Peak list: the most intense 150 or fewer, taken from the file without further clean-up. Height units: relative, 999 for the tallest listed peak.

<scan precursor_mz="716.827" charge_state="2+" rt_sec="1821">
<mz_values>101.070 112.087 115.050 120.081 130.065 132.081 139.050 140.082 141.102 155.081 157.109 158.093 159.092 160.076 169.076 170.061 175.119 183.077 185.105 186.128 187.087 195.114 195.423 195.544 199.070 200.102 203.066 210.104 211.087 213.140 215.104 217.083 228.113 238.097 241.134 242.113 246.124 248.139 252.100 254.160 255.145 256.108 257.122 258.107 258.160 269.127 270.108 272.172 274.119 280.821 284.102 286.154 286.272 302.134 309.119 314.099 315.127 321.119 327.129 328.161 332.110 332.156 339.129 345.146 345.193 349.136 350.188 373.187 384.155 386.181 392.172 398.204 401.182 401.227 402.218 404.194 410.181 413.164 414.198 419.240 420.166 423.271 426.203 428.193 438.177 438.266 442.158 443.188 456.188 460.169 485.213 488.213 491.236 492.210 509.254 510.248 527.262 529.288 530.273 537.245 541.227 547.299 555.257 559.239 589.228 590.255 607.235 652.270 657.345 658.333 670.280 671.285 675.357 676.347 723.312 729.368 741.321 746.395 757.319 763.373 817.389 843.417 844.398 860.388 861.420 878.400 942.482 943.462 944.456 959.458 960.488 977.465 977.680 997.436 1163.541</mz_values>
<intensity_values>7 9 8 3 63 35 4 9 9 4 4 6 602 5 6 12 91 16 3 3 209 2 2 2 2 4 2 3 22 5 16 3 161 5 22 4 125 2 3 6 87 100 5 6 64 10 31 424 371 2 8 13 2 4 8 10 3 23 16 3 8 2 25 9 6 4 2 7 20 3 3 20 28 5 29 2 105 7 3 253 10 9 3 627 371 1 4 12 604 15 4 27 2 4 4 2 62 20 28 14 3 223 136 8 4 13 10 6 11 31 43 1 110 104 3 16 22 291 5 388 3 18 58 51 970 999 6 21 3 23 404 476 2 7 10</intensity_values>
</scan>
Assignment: (-17.03)-QASWVDSEQFPR
ID confidence: 99%
Lower-ranked matches: none close
Chemical formula: C64H89N17O21
Intensity explained: 69%
Bonds covered: 10 of 11
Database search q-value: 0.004
Measured neutral mass: 1431.639 Da
Order not shown by the fragments: Q1-A2
Explained peaks: 878.400 y7 | 428.193 a4 | 456.188 b4 | 159.092 immonium W | 977.465 y8 | 272.172 y2 | 763.373 y6 | 438.177 b4-H2O | 274.119 int. SW | 419.240 y3 | 547.299 y4 | 555.257 b5 | 246.124 int. SW-CO | 676.347 y5 | 256.108 int. SW-H2O | 175.119 y1 | 255.145 y2-NH3 | 258.160 int. WV-CO | 527.262 a5 | 860.388 y7-H2O | 670.280 b6 | 658.333 y5-H2O | 270.108 b3 | 402.218 y3-NH3 | 530.273 y4-NH3 | 401.182 int. WVD | 488.213 int. SWVD | 959.458 y8-H2O | 529.288 y4-H2O | 183.077 b2 | 215.104 int. VD | 460.169 int. DSEQ | 537.245 b5-H2O | 286.154 int. WV | 1163.541 y9 | 314.099 int. DSE-H2O | 112.087 immonium R-NH3 | 332.110 int. DSE | 373.187 y6-H2O^2+ | 101.070 immonium Q | 258.107 int. EQ | 254.160 y2-H2O | 158.093 y1-NH3 | 652.270 b6-H2O | 757.319 b7 | 401.227 y3-H2O | 302.134 int. VDS | 155.081 a2 | 157.109 y1-H2O | 242.113 a3 | 492.210 int. SEQF | 120.081 immonium F | 217.083 int. SE | 252.100 b3-H2O | 203.066 int. DS | 199.070 int. SE-H2O | 671.285 b6 M+1

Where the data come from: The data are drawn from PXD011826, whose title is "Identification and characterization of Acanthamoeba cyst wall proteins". Sample origin: Acanthamoeba castellanii str. Neff. Proteomic identification of cyst wall proteins of Acanthamoeba castellanii from purified mature cyst walls. Biological replicates were digested in solution or in gel with trypsin or chymotrypsin and analysed by LC-MS/MS to identify lectin families. Conditions of this sample: strain: Neff; material: purified mature cyst walls. enzyme=trypsin.